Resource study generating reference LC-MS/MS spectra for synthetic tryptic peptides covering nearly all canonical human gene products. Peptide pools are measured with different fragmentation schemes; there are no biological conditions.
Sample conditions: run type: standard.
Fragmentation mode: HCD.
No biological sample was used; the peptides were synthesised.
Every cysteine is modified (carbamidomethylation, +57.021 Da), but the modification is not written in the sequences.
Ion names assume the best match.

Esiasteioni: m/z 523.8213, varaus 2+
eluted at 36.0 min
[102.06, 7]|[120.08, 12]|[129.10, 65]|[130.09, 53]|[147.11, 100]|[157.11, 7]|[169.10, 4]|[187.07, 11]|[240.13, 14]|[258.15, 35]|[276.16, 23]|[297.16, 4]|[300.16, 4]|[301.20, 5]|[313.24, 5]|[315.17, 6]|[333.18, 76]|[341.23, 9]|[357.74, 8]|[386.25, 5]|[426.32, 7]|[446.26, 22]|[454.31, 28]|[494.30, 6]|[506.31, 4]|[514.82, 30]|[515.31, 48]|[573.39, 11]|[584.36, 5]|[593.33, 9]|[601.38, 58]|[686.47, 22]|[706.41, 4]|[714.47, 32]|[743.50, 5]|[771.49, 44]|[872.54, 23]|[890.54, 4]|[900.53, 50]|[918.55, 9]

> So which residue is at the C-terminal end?
Lysine (K)

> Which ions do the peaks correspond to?
| m/z | ion |
|---|---|
| 102.06 | imm(E) |
| 120.08 | imm(F) |
| 129.10 | y1-H2O |
| 130.09 | y1-NH3 |
| 147.11 | y1 |
| 187.07 | internal GE |
| 258.15 | y2-H2O |
| 276.16 | y2 |
| 300.16 | internal LGE |
| 301.20 | b5++ |
| 313.24 | a3 |
| 315.17 | y3-H2O |
| 333.18 | y3 |
| 341.23 | b3 |
| 357.74 | b6++ |
| 386.25 | b7++ |
| 426.32 | a4 |
| 446.26 | y4 |
| 454.31 | b4 |
| 514.82 | prec-H2O++ |
| 515.31 | prec-NH3++ |
| 573.39 | a5 |
| 584.36 | b5-NH3 |
| 593.33 | y5 |
| 601.38 | b5 |
| 686.47 | a6 |
| 706.41 | y6 |
| 714.47 | b6 |
| 743.50 | a7 |
| 771.49 | b7 |
| 872.54 | a8 |
| 890.54 | y8 |
| 900.53 | b8 |

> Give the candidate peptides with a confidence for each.
RAILFLGEK
Match probability: 99%

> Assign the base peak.
At m/z 147.11 the ion is y1, which denotes the last residue (K), charge 1+.

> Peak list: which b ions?
b3, b4, b5, b6, b7 and b8.

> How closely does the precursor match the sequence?
With a calculated m/z of 523.8215, the error comes to -0.4 ppm.

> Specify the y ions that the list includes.
y1, y2, y3, y4, y5, y6 and y8.